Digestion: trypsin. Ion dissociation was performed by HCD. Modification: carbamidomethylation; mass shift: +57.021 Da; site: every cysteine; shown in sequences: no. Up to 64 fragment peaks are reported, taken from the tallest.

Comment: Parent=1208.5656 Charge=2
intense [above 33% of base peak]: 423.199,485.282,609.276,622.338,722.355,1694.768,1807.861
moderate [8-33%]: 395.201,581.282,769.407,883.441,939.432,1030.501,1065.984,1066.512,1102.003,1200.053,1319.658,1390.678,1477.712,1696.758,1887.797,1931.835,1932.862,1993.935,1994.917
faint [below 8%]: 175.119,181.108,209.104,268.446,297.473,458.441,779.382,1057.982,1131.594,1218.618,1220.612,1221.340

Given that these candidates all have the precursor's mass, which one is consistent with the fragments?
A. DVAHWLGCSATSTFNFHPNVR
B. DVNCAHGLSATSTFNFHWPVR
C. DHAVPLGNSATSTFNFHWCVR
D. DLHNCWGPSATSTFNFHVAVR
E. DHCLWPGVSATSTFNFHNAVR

Answer: A

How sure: 0.99
Labelled peaks: y4 at 485.282, b4 at 423.199, y15 at 1694.768, b6 at 722.355, b5 at 609.276, y16 at 1807.861, y5 at 622.338, parent-17^2 at 1200.053, y17 at 1993.935, a5 at 581.282, b17 at 1931.835, a4 at 395.201, y11 at 1319.658, y12 at 1390.678, y7 at 883.441, y18^2 at 1065.984, y13 at 1477.712, y6 at 769.407, b8 at 939.432, b7 at 779.382, y10 at 1218.618, y1 at 175.119, AH internal at 209.104, AH-28 internal at 181.108